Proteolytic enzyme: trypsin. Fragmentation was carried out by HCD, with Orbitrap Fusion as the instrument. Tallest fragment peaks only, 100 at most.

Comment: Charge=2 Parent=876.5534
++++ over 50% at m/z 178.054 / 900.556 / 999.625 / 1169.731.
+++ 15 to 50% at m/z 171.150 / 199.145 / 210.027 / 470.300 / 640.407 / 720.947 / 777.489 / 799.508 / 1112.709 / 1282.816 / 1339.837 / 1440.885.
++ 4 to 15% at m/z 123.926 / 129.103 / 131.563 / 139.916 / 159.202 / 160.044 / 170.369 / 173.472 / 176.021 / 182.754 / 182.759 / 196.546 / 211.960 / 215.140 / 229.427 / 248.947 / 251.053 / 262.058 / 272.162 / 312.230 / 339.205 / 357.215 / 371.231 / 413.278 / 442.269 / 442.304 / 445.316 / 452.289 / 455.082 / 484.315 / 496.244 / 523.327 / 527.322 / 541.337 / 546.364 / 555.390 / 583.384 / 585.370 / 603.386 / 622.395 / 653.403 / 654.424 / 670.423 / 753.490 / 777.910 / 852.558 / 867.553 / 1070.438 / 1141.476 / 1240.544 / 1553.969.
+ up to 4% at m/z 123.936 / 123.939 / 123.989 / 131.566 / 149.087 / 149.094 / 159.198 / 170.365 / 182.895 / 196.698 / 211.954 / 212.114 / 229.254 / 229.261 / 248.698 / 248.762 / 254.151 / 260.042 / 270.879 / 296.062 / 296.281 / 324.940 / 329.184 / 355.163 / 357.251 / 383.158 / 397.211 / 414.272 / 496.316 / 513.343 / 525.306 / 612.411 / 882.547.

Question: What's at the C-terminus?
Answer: Lysine [K].

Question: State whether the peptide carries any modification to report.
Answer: No modifications to list.

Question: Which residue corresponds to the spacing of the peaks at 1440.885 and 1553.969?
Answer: A residue mass of 113.084, that of leucine or isoleucine (L/I), matches the observed gap of 113.084.

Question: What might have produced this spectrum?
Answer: VVITGLGLVTPVGTGLKK
Match probability: 99%

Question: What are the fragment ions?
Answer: [(129.103, "y1-H2O"), (171.150, "a2"), (199.145, "b2"), (215.140, "int. IT"), (254.151, "int. PVG"), (272.162, "int. ITG"), (312.230, "b3"), (329.184, "int. TGLG"), (371.231, "int. VITG"), (413.278, "b4"), (442.269, "y9-NH3 2+"), (442.304, "a5"), (445.316, "y4"), (452.289, "b5-H2O"), (470.300, "b5"), (525.306, "int. PVGTGL"), (546.364, "y5"), (555.390, "a6"), (583.384, "b6"), (585.370, "y12 2+"), (603.386, "y6"), (612.411, "a7"), (622.395, "b7-H2O"), (640.407, "b7"), (670.423, "y14 2+"), (720.947, "y15 2+"), (753.490, "b8"), (777.489, "y16 2+"), (799.508, "y8"), (852.558, "b9"), (867.553, "p-H2O 2+"), (882.547, "y9-H2O"), (900.556, "y9"), (999.625, "y10"), (1112.709, "y11"), (1169.731, "y12"), (1282.816, "y13"), (1339.837, "y14"), (1440.885, "y15"), (1553.969, "y16")]

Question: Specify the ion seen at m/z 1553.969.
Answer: Peak at m/z 1553.969, assigned y16: the last 16 residues (ITGLGLVTPVGTGLKK), charge 1+.

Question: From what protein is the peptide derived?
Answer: 3-oxoacyl-(Acyl-carrier-protein) synthase, KASII (fabF_4, A0A2C9CK76, Kuenenia stuttgartiensis), residues 4 to 21.

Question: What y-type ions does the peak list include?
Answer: y4, y5, y6, y8, y9, y10, y11, y12, y13, y14, y15 and y16.

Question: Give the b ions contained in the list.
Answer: b2, b3, b4, b5, b6, b7, b8 and b9.